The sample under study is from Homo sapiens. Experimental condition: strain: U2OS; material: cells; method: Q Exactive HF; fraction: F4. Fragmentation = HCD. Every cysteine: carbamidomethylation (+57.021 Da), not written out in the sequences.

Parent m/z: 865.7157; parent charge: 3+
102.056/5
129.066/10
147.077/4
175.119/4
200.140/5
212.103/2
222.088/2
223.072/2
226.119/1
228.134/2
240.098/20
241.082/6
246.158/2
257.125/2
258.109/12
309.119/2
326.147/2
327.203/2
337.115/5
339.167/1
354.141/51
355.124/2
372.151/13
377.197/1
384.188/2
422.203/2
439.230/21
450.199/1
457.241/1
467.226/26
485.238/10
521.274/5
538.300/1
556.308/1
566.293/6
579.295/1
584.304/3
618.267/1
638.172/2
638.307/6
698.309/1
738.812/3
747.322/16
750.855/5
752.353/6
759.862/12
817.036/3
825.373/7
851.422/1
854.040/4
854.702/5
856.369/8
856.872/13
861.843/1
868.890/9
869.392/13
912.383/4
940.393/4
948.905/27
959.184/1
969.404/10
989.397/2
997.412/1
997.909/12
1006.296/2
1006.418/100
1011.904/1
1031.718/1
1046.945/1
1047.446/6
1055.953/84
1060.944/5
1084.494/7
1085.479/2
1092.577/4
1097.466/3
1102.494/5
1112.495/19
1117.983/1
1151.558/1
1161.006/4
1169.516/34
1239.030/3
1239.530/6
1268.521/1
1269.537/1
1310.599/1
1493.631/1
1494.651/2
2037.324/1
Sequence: EQNLVDCSRPQGNQGCNGGFMAR
How sure: 0.99
PTMs: only the fixed ones
Formula: C102H163N37O37S3
Calculated monoisotopic mass: 2594.1173 Da
Bonds covered: 17 of 22
Source protein: Cathepsin L2 (CTSV, O60911)
Protein positions: 163-185
Protein's organism: Homo sapiens
Neutral mass: 2594.125 Da
Marked peaks:
102.056,a1
175.119,y1
200.140,internal-NL-CO
226.119,internal-PQ
228.134,internal-NL
240.098,b2-H2O
241.082,b2-NH3
246.158,y2
258.109,b2
327.203,internal-NLV
354.141,b3-H2O
355.124,b3-NH3
372.151,b3
377.197,y3
457.241,a4
467.226,b4-H2O
485.238,b4
556.308,a5
566.293,b5-H2O
584.304,b5
638.307,y6
738.812,y14-NH3 2+
747.322,y14 2+
752.353,y7
825.373,y15 2+
868.890,y16 2+
869.392,y16 2+ 13C
912.383,y8
940.393,y17-NH3 2+
948.905,y17 2+
969.404,y9
997.412,y18-H2O 2+
997.909,y18-NH3 2+
1006.418,y18 2+
1046.945,y19-H2O 2+
1047.446,y19-NH3 2+
1055.953,y19 2+
1084.494,b9-H2O
1097.466,y10
1102.494,b9
1112.495,y20 2+
1161.006,y21-NH3 2+
1169.516,y21 2+
1268.521,y12
1493.631,y14